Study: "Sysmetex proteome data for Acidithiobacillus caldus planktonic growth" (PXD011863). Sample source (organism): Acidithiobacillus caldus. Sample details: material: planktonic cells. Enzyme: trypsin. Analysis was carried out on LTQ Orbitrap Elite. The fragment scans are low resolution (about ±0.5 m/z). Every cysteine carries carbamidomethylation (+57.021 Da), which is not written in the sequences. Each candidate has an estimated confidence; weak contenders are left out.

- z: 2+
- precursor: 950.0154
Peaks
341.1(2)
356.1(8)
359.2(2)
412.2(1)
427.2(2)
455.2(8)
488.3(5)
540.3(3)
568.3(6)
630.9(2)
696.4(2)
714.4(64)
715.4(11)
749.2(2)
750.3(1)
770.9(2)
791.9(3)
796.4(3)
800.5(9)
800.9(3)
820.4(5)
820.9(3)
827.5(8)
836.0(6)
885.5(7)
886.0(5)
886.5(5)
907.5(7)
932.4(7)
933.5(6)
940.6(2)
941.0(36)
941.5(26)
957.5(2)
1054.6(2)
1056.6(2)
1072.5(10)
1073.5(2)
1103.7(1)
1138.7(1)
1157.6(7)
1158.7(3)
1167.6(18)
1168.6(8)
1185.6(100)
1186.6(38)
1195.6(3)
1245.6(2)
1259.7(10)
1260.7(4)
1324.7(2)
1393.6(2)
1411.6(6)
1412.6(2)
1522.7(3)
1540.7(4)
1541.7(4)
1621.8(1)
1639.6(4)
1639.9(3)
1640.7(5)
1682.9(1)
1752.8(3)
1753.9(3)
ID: EVAPQDRYLIPEEVLK 99%
Mods: none; Elemental formula: C86H139N21O27; Monoisotopic mass: 1898.0149 Da; Explained intensity: 74%; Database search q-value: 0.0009; Precursor neutral mass: 1898.016 Da
Ions assigned: 359.2 y3, 488.3 y4, 696.4 y6-H2O, 714.4 y6, 715.4 y6+i, 770.9 b13²⁺, 796.4 b7, 800.5 y13²⁺, 820.4 b14²⁺, 827.5 y7, 836.0 y14²⁺, 885.5 y15²⁺, 940.6 y8, 941.0 p-H2O²⁺, 1054.6 b9-H2O, 1072.5 b9, 1073.5 b9+i, 1157.6 a10, 1167.6 b10-H2O, 1185.6 b10, 1186.6 b10+i, 1259.7 y10, 1260.7 y10+i, 1393.6 b12-H2O, 1411.6 b12, 1412.6 b12+i, 1522.7 b13-H2O, 1540.7 b13, 1541.7 b13+i, 1621.8 b14-H2O, 1639.9 b14, 1752.8 b15, 1753.9 b15+i